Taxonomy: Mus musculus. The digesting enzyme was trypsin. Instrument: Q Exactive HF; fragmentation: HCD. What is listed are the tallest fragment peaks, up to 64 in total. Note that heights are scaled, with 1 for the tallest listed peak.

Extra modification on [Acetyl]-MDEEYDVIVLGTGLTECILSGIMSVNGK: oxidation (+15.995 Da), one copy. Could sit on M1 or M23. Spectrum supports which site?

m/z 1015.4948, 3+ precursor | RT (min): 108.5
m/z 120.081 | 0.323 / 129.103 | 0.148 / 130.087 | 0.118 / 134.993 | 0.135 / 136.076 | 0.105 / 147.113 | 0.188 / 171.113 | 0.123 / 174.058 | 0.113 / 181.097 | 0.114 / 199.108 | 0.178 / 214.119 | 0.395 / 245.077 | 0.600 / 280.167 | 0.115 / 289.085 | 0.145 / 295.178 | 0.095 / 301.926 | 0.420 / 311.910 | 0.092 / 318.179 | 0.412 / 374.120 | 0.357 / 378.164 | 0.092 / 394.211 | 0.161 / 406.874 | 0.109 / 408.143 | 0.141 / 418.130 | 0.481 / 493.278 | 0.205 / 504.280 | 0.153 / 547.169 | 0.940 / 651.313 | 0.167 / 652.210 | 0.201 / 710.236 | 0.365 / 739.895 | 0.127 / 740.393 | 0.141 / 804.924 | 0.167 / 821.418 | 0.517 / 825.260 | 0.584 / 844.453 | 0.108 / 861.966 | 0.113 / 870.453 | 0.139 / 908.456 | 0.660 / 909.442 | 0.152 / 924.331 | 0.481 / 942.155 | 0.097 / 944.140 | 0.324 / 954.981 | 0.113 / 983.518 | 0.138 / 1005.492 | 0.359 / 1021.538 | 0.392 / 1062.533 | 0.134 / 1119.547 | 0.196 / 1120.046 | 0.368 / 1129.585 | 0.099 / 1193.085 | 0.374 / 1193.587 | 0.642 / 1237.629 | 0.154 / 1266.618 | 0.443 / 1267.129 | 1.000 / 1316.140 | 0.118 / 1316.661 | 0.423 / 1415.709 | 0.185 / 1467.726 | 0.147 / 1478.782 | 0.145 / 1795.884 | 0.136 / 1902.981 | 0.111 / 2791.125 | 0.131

Agreement with b4 at 547.169, b6 at 825.260 and y9 at 908.456 is found for M23 but not for M1. The modification is on M23: [Acetyl]-MDEEYDVIVLGTGLTECILSGIM[Oxidation]SVNGK.

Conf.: 0.99
Marked peaks: y1 +K (147.113), y3 +NG (318.179), y5 +SV (504.280), y6 +M[Oxidation] (651.313), y8 +GI (821.418), y9 +S (908.456), y10 +L (1021.538), y12 +CI (1237.629), y14 +TE (1467.726), y18 (1795.884), y19^2+ +L (954.981), b1 +[Acetyl]-M (174.058), b2 +D (289.085), b3 +E (418.130), b4 +E (547.169), b5 +Y (710.236), b6 +D (825.260), b7 +V (924.331), y1-H2O (129.103), y1-NH3 (130.087), y9-CH4SO (844.453), int(DEE) (374.120), int(YDV) (378.164), int(EYD) (408.143), immonium Y (136.076)